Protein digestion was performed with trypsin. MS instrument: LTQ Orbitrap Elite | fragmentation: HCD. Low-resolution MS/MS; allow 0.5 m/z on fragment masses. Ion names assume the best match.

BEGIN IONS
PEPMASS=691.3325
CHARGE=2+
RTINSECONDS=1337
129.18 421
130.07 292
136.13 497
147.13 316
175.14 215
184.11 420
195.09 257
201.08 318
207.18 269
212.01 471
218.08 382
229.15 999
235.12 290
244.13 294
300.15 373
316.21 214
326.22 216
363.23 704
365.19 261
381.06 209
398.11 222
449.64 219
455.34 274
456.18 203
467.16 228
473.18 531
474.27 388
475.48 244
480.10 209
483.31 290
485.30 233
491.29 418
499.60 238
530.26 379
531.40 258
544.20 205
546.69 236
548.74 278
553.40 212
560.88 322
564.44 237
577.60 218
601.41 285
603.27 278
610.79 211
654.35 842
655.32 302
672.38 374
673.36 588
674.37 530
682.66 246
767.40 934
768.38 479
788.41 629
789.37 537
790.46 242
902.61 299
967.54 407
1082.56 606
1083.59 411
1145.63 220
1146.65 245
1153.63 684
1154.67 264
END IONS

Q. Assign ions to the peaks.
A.
y1	147.13
y3	363.23
y4	491.29
y5	654.35
y6	767.40
y8	967.54
y9	1082.56
y10	1153.63
y10(2+)	577.60
b2	229.15
b3	300.15
y1-18	129.18
b4-17	398.11
b5-17	485.30
a2	201.08
precursor-18(2+)	682.66
imm(Y)	136.13
y5 13C	655.32
y6 13C	768.38
y9 13C	1083.59
y10 13C	1154.67

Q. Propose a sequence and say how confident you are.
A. NNADSLIYQSEK
ID confidence: very high

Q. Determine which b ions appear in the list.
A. b2 and b3.

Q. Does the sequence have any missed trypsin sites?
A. None were missed.

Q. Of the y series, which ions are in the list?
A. y1, y3, y4, y5, y6, y8, y9 and y10.